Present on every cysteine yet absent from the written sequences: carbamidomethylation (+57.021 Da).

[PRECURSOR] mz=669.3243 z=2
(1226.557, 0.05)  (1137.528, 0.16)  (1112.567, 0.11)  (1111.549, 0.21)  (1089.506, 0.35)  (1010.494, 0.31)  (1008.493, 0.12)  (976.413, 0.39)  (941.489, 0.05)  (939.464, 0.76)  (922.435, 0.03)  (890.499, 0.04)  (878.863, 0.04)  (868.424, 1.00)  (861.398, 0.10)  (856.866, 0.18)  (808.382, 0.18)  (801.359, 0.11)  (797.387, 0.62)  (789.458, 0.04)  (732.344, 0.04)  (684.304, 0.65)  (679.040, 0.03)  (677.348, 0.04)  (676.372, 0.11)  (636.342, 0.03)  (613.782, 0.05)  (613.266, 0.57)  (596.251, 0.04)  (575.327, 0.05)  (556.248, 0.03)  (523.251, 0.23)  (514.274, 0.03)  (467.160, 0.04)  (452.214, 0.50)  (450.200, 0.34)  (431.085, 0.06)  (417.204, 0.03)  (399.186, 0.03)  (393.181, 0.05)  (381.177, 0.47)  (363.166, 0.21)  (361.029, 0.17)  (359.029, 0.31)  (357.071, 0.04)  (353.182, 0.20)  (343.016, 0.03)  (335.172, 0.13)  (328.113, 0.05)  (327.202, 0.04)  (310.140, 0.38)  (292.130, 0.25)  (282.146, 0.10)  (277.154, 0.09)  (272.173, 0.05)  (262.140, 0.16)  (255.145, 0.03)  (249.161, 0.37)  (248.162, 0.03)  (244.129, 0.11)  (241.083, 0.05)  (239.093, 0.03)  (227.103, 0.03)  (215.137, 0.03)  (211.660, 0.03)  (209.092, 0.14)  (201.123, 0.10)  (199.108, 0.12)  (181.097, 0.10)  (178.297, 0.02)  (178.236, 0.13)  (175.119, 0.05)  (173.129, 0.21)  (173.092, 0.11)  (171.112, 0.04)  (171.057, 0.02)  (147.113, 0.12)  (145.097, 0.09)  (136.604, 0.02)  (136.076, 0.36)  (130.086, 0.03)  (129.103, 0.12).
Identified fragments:
m/z 147.113: y(1) +K
m/z 262.140: y(2) +D
m/z 393.181: y(3) +M
m/z 450.200: y(4) +G
m/z 613.266: y(5) +Y
m/z 684.304: y(6) +A
m/z 797.387: y(7) +L
m/z 868.424: y(8) +A
m/z 939.464: y(9) +A
m/z 1010.494: y(10) +A
m/z 1111.549: y(11) +T
m/z 227.103: b(2) +EP
m/z 399.186: b(4) +TA
m/z 129.103: y(1)-18
m/z 130.086: y(1)-17
m/z 244.129: y(2)-18
m/z 922.435: y(9)-17
m/z 209.092: b(2)-18
m/z 310.140: b(3)-18
m/z 381.177: b(4)-18
m/z 452.214: b(5)-18
m/z 523.251: b(6)-18
m/z 636.342: b(7)-18
m/z 199.108: a(2)
m/z 145.097: TA-28 internal
m/z 173.092: TA internal
m/z 292.130: AYG internal
m/z 327.202: AAAL internal
m/z 467.160: YGMD internal
m/z 136.076: imm Y
Best hit: EPTAAALAYGMDK
ID confidence: 99%
Next best: -
Chemical formula: C58H92N14O20S | Mass error: +0.6 ppm | Matched intensity: 61% | Bonds covered: 11 of 12 | Measured neutral mass: 1336.634 Da | Order not fixed by the main ion series: E1-P2

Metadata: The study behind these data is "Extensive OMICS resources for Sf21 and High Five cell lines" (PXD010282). Organisms in this study: Spodoptera frugiperda and Trichoplusia ni. Conditions of this sample: strain: High Five; material: cells; extract: tryptic peptides, high pH reversed-phase prefractionated; method: MaxQuant Andromeda peak list, HCD FTMS. Cleaved with trypsin. Fragment m/z values are singly charged equivalents where a charge could be assigned, and as recorded otherwise.